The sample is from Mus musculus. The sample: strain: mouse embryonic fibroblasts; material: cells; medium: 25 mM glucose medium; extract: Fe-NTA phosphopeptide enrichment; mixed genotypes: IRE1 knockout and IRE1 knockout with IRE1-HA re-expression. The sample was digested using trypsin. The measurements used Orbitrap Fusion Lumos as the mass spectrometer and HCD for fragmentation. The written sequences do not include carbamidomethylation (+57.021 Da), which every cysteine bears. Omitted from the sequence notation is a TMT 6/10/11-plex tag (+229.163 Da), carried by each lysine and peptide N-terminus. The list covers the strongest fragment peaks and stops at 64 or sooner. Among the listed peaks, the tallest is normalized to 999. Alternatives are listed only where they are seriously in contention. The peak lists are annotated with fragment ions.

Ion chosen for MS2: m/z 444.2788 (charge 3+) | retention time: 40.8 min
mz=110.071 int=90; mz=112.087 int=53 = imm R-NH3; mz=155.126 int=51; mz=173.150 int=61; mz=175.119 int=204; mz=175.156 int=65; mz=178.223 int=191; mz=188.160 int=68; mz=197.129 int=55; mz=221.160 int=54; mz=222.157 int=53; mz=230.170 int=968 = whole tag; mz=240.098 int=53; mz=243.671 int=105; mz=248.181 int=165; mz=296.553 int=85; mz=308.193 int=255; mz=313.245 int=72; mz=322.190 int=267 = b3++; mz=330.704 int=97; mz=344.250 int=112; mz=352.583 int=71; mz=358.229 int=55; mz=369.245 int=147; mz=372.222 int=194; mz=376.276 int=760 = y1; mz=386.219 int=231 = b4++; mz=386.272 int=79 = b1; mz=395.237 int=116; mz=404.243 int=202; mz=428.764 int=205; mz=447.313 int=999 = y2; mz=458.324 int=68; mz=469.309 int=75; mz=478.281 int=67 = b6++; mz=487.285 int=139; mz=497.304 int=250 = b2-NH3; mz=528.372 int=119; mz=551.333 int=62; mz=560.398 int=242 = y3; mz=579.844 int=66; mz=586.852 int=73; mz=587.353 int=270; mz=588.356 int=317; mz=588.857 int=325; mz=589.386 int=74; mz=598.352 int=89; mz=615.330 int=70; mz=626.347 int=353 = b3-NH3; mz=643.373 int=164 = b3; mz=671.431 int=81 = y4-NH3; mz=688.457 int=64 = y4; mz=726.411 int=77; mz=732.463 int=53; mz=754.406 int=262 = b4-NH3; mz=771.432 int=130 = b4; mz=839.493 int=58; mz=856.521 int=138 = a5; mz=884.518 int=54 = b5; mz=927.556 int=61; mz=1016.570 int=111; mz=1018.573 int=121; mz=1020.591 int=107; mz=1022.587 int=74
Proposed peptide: RQEQIAK [0.99]
PTMs: only the fixed ones | Calculated monoisotopic mass: 1329.8134 Da | Mass error: +0.9 ppm | Intensity explained: 50% | Bond coverage: 5 of 6 | Measured neutral mass: 1329.815 Da | Residues whose order the peaks leave open: Q2-E3